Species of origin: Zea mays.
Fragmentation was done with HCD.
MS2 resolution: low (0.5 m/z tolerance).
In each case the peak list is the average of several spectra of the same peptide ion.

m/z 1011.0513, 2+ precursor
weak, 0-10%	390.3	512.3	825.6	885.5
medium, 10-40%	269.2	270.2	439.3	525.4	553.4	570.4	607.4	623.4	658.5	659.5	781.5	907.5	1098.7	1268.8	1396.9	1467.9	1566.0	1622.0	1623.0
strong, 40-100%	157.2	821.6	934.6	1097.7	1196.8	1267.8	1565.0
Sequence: ALAGSGPAEAVYIYLLDLGK (99%)
Mods: none
Monoisotopic mass: 2020.0881 Da
Order not fixed by the main ion series: A1-S5, L15-K20
Ion assignments: y6 = 658.5, y7 = 821.6, y8 = 934.6, y9 = 1097.7, y10 = 1196.8, y11 = 1267.8, y12 = 1396.9, y13 = 1467.9, y14 = 1565.0, y15 = 1622.0, b10 = 825.6, b6-H2O = 439.3, b8-H2O = 607.4, b11-NH3 = 907.5, a2 = 157.2, y6 M+1 = 659.5, y9 M+1 = 1098.7, y11 M+1 = 1268.8, y14 M+1 = 1566.0, y15 M+1 = 1623.0